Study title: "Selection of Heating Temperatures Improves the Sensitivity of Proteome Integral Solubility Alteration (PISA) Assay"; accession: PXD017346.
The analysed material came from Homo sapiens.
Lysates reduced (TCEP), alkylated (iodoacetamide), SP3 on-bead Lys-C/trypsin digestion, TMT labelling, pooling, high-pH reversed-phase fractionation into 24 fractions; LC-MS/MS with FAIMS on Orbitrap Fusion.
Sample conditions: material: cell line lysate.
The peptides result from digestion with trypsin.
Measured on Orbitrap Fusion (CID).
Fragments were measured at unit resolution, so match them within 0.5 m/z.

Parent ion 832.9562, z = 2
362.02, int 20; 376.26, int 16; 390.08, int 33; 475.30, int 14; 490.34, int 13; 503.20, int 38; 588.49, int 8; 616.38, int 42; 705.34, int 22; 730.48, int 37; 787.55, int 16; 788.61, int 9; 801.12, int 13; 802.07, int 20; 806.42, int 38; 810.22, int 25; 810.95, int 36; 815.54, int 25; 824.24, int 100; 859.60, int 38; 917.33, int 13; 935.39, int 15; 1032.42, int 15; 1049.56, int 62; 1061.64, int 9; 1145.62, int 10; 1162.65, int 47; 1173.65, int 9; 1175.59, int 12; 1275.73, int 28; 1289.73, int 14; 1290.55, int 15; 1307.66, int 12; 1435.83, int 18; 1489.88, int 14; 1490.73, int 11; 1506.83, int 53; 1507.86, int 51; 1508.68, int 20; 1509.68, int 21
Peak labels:
y(1): 376.26
y(2): 490.34
y(4): 705.34
y(5): 806.42
y(6): 935.39
y(7): 1049.56
y(8): 1162.65
y(9): 1275.73
b(1): 390.08
b(2): 503.20
b(3): 616.38
b(4): 730.48
b(5): 859.60
b(7): 1061.64
b(8): 1175.59
b(9): 1289.73
y(7)-NH3: 1032.42
y(8)-NH3: 1145.62
a(1): 362.02
a(2): 475.30
a(3): 588.49
prec-H2O++: 824.24
Ranked matches:
1) (+229.16)-C(+57.02)LLNETTNNK(+229.16) [0.99]
PTMs: a TMT 6/10/11-plex tag on the N-terminus, carbamidomethylation on C1 and a TMT 6/10/11-plex tag on K10
Molecular formula: C64[13C]8H123N17[15N]2O23S
Mass error: +0.6 ppm
Share of listed intensity explained: 62%
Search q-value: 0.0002
From protein: DNA-directed RNA polymerase I subunit RPA1 (POLR1A, O95602)
Location: 1562-1571
Species: Homo sapiens
Measured neutral mass: 1663.898 Da
Order not shown by the fragments: none